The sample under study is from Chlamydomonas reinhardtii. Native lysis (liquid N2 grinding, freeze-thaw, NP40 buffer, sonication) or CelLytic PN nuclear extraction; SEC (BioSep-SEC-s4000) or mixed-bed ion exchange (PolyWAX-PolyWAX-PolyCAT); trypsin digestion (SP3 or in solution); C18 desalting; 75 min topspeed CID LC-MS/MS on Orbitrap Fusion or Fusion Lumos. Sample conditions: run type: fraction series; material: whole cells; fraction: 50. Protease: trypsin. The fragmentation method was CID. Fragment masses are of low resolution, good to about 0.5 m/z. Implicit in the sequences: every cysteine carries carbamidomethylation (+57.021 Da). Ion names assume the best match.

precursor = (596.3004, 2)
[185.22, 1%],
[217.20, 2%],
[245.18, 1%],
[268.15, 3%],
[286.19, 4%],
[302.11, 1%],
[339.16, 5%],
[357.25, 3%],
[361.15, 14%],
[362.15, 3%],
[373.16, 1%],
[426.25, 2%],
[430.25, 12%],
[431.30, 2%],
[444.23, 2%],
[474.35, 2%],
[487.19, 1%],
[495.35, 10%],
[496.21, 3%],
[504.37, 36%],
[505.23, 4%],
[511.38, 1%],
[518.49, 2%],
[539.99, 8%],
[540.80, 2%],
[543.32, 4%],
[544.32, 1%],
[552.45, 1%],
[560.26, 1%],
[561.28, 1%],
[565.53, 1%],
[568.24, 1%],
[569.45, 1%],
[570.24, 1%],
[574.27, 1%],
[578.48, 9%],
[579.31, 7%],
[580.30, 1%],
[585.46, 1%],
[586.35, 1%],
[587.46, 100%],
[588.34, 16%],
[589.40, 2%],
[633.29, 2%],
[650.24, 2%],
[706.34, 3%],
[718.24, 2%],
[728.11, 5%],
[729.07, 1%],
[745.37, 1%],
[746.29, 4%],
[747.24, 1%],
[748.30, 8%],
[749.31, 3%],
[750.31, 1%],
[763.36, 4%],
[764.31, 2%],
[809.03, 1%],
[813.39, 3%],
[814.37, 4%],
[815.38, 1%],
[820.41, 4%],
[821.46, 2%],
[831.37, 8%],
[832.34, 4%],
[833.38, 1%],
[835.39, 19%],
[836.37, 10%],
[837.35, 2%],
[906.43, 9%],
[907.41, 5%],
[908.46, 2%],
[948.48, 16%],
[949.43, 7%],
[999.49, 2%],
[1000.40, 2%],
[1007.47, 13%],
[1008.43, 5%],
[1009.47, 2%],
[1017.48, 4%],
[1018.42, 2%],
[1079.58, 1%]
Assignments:
y2 +WR	361.15
y3 +I	474.35
y4 +N	588.34
y5 +C	748.30
y6 +S	835.39
y7 +A	906.43
y8 +T	1007.47
y8^2+	504.37
b3 +ALT	286.19
b4 +A	357.25
b5 +S	444.23
b8 +CNI	831.37
b9 +W	1017.48
y8-H2O^2+	495.35
b3-H2O	268.15
b4-H2O	339.16
b8-H2O	813.39
b8-NH3	814.37
b9-H2O	999.49
precursor-H2O^2+	587.46
y2 isotope	362.15
y4 isotope	589.40
y5 isotope	749.31
b8-NH3 isotope	815.38
b8 isotope	832.34
y6 isotope	836.37
y7 isotope	907.41
y8 isotope	1008.43
b9 isotope	1018.42
Best candidate: ALTASCNIWR
Certainty: 99%
Alternatives: none in contention
Monoisotopic mass: 1190.5866 Da | Precursor error: -0.3 ppm | Intensity explained: 67% | Neutral mass: 1190.586 Da